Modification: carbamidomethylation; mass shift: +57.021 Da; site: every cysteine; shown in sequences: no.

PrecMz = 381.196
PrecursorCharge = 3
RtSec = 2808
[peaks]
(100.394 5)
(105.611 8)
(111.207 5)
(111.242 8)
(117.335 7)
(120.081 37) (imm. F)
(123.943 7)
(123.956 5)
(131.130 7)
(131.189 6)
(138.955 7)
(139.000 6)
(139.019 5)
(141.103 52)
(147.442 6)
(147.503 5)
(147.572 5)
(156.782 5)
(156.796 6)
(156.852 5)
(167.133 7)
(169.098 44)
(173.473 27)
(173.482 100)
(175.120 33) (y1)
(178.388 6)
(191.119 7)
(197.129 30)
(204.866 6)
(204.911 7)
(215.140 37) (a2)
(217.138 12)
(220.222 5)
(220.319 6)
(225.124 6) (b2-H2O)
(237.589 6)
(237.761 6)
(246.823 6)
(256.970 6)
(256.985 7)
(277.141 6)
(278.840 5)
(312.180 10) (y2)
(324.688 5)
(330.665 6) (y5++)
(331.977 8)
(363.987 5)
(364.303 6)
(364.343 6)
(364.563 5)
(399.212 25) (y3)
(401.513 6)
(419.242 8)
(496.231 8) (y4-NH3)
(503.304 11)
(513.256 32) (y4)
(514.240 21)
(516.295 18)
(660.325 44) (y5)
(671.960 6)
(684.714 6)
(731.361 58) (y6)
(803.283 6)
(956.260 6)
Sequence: ELAPAFNSHR
Conf.: 0.99
PTMs: none; Calculated mass: 1140.5676 Da; Intensity explained: 34%; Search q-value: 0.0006; Protein match: glycogen phosphorylase (DVU_2349, Q729K1); Residues: 691-700; Precursor neutral mass: 1140.566 Da

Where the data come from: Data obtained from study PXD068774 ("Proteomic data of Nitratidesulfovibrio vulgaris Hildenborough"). Derived from Nitratidesulfovibrio vulgaris str. Hildenborough. Sample details: strain: Hildenborough DSM 644; material: whole cell pellet; treatment: no sulfamethoxazole; dose: 0 µM; medium: hydrogen, acetate, sulfate; time: day 31, late stationary phase; extract: tryptic digest of crude extract. The proteins had been digested by trypsin. The spectra come from Orbitrap Fusion, and fragmentation was by HCD.